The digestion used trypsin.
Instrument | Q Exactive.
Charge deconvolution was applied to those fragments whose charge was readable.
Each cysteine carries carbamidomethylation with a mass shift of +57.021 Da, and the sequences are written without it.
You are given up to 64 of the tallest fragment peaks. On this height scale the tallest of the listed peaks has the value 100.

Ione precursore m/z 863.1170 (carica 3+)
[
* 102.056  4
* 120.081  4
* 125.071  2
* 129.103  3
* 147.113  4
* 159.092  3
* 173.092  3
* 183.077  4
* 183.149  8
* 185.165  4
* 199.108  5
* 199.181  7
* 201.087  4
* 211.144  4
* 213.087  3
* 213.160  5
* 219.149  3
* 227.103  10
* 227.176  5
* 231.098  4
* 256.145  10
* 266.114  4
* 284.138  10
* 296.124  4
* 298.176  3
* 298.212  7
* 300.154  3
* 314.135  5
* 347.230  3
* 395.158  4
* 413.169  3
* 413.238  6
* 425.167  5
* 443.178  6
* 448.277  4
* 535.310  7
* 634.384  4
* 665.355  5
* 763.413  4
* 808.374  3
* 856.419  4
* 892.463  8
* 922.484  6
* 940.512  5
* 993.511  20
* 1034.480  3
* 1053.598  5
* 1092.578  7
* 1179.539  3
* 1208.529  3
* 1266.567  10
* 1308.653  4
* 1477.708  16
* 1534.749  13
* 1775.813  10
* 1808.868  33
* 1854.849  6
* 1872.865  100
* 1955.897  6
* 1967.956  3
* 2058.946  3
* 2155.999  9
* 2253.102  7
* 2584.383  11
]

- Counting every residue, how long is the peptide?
  Residue count: 24.

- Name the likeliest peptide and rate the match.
  LVEAVQQTALPESEVTEEVSTTVK
Estimated probability: 99%

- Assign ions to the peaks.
  * 993.51 = y9+
* 1534.75 = y14+
* 892.46 = y8+
* 535.31 = y5+
* 1092.58 = y10+
* 413.24 = b4+
* 443.18 = int. PESE
* 1053.60 = b10+
* 213.16 = b2+
* 940.51 = b9+
* 314.14 = int. PES
* 102.06 = immonium E
* 185.17 = a2+
* 147.11 = y1+
* 296.12 = int. PES-H2O
* 763.41 = y7+
* 448.28 = y4+
* 1308.65 = y12+
* 634.38 = y6+
* 129.10 = y1-H2O+
* 300.15 = int. VEA
* 347.23 = y3+

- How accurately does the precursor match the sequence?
  m/z calculated: 863.1165. Resulting error: +0.6 ppm.